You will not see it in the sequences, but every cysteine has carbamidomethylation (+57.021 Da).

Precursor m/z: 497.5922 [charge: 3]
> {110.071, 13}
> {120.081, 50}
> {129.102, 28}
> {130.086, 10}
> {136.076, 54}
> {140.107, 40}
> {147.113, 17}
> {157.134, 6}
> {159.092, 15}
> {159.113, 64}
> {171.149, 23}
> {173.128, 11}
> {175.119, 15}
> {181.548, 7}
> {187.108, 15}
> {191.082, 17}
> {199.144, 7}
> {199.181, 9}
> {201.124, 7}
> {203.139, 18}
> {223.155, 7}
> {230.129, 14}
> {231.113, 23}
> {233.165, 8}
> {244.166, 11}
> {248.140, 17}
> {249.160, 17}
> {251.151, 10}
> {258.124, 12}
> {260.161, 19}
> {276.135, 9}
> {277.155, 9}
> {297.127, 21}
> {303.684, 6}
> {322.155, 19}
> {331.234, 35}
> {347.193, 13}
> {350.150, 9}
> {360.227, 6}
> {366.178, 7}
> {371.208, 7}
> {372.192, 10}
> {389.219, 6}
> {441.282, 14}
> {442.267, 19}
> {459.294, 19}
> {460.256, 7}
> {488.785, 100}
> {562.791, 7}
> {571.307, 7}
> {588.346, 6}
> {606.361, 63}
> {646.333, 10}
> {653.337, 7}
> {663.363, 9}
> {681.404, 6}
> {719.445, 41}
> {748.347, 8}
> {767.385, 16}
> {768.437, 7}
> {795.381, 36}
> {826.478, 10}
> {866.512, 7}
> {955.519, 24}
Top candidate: SVYWENTLHTLK [90%]
Formula: C69H103N17O20
Theoretical neutral mass: 1489.7565 Da
Share of listed intensity explained: 23%
From protein: Nuclear pore complex protein Nup107 (NUP107, P57740)
Observed mass: 1489.755 Da
Ions assigned: 159.113: a2; 136.076: immonium Y; 129.102: y1-H2O; 955.519: y8; 147.113: y1; 159.092: immonium W; 187.108: b2; 110.071: immonium H; 826.478: y7; 130.086: y1-NH3; 571.307: y9++; 562.791: y9-NH3++

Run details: Organisms in this study: Escherichia coli and Homo sapiens. Conditions of this sample: strain: A549; material: cells; treatment: no fixation; dose: 1 mM labeling reagent; time: 30 min labeling; medium: Ham's F-12K with 10% FBS. Cleavage enzyme: trypsin. How were the spectra acquired? On Orbitrap Eclipse, using HCD.